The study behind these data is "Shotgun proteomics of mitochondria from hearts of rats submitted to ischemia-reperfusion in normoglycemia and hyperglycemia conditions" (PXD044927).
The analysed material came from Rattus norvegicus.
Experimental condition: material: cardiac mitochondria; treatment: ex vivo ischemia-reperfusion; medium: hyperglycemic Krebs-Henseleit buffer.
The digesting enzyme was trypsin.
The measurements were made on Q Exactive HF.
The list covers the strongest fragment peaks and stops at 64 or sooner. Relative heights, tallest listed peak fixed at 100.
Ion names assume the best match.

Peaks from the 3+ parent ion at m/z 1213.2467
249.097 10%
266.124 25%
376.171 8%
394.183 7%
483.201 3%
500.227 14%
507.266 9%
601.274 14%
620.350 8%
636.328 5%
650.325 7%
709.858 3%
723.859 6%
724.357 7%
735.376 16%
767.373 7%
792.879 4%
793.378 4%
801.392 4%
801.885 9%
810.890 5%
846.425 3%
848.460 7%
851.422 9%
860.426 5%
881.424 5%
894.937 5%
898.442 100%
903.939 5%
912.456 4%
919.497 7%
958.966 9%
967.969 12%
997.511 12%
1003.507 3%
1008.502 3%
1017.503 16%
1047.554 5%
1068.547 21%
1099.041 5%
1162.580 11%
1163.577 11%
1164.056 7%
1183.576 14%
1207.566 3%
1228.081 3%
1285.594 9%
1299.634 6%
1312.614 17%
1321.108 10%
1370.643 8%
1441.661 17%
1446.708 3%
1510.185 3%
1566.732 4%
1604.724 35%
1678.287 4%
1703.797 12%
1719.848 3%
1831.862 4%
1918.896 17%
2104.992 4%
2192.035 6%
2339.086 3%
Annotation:
  500.227 y3
  601.274 y4
  801.392 y6
  898.442 y7
  997.511 y8
  1068.547 y9
  1183.576 y10
  1312.614 y11
  1441.661 y12
  1604.724 y13
  1703.797 y14
  1831.862 y15
  1918.896 y16
  2104.992 y18
  2339.086 y20
  266.124 b2
  394.183 b3
  507.266 b4
  620.350 b5
  735.376 b6
  848.460 b7
  919.497 b8
  1047.554 b9
  1162.580 b10
  1299.634 b11
  650.325 b11++
  1446.708 b12
  723.859 b12++
  767.373 b13++
  810.890 b14++
  1719.848 b15
  860.426 b15++
  903.939 b16++
  967.969 b17++
  1017.503 b18++
  1099.041 b19++
  1228.081 b21++
  1285.594 b22++
  1321.108 b23++
  1370.643 b24++
  483.201 y3-NH3
  881.424 y7-NH3
  1678.287 y29-NH3++
  249.097 b2-NH3
  376.171 b3-H2O
  801.885 b14-H2O++
  851.422 b15-H2O++
  894.937 b16-H2O++
  958.966 b17-H2O++
  1008.502 b18-H2O++
  1207.566 precursor-NH3+++
  724.357 b12++ isotope
  1163.577 b10 isotope
Peptide call: HQQLLDLAQDHFSSVSQVYEEDAVPSITPC(nem)R - secure, 99%
Mods: N-ethylmaleimide on C30 | Formula: C158H241N43O54S | Calculated monoisotopic mass: 3636.7155 Da | Bonds covered: 26 of 30 | Protein: Cytochrome b-c1 complex subunit 1, mitochondrial (Uqcrc1, Q68FY0) | Neutral mass: 3636.718 Da | Order not fixed by the main ion series: H1-Q2, S26-I27, P29-R31